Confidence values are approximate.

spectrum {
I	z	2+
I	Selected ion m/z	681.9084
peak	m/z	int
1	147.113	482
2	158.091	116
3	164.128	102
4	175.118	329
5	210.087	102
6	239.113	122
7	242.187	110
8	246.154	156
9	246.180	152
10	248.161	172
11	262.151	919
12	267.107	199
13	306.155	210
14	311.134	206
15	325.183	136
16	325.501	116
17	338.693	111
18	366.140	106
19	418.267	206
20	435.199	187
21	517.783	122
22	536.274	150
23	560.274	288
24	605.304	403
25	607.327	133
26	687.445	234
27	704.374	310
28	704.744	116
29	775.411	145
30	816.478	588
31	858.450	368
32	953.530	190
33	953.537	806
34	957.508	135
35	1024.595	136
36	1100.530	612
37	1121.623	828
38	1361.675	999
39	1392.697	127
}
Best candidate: LKPAHEGLVATVK
Reliability: 0.99
Mods: none
Monoisotopic mass: 1361.8031 Da
Bonds covered: 8 of 12
Organism: Homo sapiens
Precursor neutral mass: 1361.802 Da
Order not shown by the fragments: L1-K2, G7-V9, A10-T11
Ion assignments: y1+ 147.11; b2+ 242.19; y2+ 246.18; internal-PAH 306.16; b6++ 338.69; y4+ 418.27; internal-PAHE 435.20; internal-PAHEGL 605.30; y7+ 687.45; y8+ 816.48; y9+ 953.54; y10+ 1024.60; y11+ 1121.62

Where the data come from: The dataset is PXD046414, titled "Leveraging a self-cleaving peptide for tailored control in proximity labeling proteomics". Sample: Homo sapiens. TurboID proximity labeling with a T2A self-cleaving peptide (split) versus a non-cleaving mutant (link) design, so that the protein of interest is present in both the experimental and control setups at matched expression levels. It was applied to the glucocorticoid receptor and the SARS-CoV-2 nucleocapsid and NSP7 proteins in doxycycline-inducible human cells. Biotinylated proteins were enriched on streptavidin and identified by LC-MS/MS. Sample conditions: material: cells; extract: streptavidin pull-down of biotinylated proteins. Protease: trypsin. Acquired on Q Exactive HF. Charge deconvolution was applied to those fragments whose charge was readable.